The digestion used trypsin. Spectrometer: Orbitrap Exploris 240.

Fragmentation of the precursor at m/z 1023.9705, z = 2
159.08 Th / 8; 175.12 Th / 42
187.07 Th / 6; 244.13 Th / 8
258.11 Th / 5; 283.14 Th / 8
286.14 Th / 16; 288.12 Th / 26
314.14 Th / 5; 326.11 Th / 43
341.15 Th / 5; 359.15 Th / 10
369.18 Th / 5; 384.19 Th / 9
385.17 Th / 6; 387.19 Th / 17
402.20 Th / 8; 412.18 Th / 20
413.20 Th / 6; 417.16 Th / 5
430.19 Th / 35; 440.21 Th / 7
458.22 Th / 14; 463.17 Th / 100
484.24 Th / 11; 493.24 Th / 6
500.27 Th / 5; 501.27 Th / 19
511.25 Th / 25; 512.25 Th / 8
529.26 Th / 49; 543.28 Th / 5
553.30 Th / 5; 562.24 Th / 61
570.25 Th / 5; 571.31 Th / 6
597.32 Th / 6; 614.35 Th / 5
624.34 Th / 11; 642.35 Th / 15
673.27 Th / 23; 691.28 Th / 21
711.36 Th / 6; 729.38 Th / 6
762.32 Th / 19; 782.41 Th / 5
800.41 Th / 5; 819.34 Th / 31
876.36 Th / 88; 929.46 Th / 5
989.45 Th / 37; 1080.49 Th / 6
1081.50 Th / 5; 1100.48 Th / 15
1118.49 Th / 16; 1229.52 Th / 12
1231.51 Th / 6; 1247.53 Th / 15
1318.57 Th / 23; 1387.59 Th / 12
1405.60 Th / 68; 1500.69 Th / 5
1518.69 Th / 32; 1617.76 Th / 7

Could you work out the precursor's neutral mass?
A neutral mass of 2045.926 Da follows from (m/z − 1.00728) × 2.

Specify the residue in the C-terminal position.
Arginine (R)

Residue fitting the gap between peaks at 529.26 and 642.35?
The difference is 113.09, which corresponds to leucine or isoleucine (L/I), residue mass 113.08.

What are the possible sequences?
AATGEVISAEELGGAEVHC[+47.9847]R
Confidence: 0.90
Not ruled out: -

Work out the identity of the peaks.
{"internal-TG": 159.08, "y(1)": 175.12, "internal-GE": 187.07, "b(3)": 244.13, "internal-GAE": 258.11, "b(4)-H2O": 283.14, "internal-GEV": 286.14, "internal-TGE": 288.12, "y(2)": 326.11, "internal-TGEV": 387.19, "a(5)": 402.20, "b(5)-H2O": 412.18, "internal-SAEE": 417.16, "b(5)": 430.19, "y(3)": 463.17, "a(6)": 501.27, "b(6)-H2O": 511.25, "b(6)": 529.26, "y(4)": 562.24, "a(7)": 614.35, "b(7)-H2O": 624.34, "b(7)": 642.35, "y(5)-H2O": 673.27, "y(5)": 691.28, "b(8)-H2O": 711.36, "b(8)": 729.38, "y(6)": 762.32, "b(9)": 800.41, "y(7)": 819.34, "y(8)": 876.36, "b(10)": 929.46, "y(9)": 989.45, "y(10)-H2O": 1100.48, "y(10)": 1118.49, "y(11)-H2O": 1229.52, "y(11)": 1247.53, "y(12)": 1318.57, "y(13)-H2O": 1387.59, "y(13)": 1405.60, "y(14)-H2O": 1500.69, "y(14)": 1518.69, "y(15)": 1617.76}

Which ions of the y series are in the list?
y1, y2, y3, y4, y5, y6, y7, y8, y9, y10, y11, y12, y13, y14 and y15.